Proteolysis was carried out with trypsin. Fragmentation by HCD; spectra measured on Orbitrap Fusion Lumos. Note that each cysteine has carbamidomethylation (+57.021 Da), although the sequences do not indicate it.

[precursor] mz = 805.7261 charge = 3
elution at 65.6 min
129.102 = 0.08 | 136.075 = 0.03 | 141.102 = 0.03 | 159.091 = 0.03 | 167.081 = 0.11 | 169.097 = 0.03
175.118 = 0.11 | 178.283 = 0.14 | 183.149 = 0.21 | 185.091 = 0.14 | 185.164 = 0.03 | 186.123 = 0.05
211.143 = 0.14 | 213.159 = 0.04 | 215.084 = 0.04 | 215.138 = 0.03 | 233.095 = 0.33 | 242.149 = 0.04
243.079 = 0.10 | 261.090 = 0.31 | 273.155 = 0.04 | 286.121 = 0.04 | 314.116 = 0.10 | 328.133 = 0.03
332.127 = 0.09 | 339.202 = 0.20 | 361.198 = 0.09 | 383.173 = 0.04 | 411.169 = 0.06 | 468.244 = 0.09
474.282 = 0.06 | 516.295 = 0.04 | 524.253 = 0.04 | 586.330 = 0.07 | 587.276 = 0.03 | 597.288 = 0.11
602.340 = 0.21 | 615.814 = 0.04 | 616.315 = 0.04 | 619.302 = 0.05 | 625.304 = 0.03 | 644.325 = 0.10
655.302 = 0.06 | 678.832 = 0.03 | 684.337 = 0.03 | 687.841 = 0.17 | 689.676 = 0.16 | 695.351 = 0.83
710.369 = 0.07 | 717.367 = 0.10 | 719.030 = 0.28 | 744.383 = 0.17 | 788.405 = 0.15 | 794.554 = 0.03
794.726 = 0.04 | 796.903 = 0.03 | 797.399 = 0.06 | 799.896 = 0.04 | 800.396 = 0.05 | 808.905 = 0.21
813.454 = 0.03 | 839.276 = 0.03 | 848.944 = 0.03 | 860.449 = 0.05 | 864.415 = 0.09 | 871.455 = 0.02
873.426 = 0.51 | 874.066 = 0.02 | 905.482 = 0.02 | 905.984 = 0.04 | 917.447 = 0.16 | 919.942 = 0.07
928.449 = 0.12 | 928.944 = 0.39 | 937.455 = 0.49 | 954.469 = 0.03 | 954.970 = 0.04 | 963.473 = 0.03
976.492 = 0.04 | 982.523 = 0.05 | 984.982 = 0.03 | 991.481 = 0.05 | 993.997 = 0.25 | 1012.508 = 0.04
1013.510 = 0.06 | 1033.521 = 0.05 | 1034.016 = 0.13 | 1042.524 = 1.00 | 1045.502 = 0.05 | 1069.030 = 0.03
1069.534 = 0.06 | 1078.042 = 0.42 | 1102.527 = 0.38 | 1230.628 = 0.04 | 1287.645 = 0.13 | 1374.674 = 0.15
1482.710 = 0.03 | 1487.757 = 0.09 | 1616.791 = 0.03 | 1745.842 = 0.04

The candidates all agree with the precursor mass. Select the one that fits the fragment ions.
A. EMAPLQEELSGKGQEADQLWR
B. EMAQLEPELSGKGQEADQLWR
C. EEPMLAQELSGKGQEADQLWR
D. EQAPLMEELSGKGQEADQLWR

A fits best. Totals of matched b and y ions: 27 for A, 23 for B, 19 for C and 21 for D.

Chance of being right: 0.99
Peak identities:
internal-AP-CO: 141.10
immonium W: 159.09
internal-AP: 169.10
y1+: 175.12
internal-PL-CO: 183.15
internal-GK: 186.12
internal-PL: 211.14
a2+: 233.10
internal-LQ: 242.15
b2-H2O+: 243.08
b2+: 261.09
internal-SGK: 273.16
b3-H2O+: 314.12
b3+: 332.13
internal-PLQ: 339.20
y2+: 361.20
b4-H2O+: 411.17
internal-PLQE: 468.24
y3+: 474.28
b5-H2O+: 524.25
internal-PLQEE: 597.29
y4+: 602.34
y10++: 615.81
y10++ iso1: 616.32
y11++: 644.33
y12-H2O++: 678.83
y12++: 687.84
y18+++: 695.35
internal-PLQEEL: 710.37
y5+: 717.37
y19+++: 719.03
y13++: 744.38
y6+: 788.41
y14-H2O++: 799.90
y14-NH3++: 800.40
y14++: 808.91
y15-H2O++: 864.42
y15++: 873.43
y7+: 917.45
y16-H2O++: 928.45
y16-NH3++: 928.94
y16++: 937.46
y17++: 994.00
y18-H2O++: 1033.52
y18-NH3++: 1034.02
y18++: 1042.52
y8+: 1045.50
y19-H2O++: 1069.03
y19-NH3++: 1069.53
y19++: 1078.04
y9+: 1102.53
y10+: 1230.63
y11+: 1287.65
y12+: 1374.67
y13+: 1487.76
y14+: 1616.79
y15+: 1745.84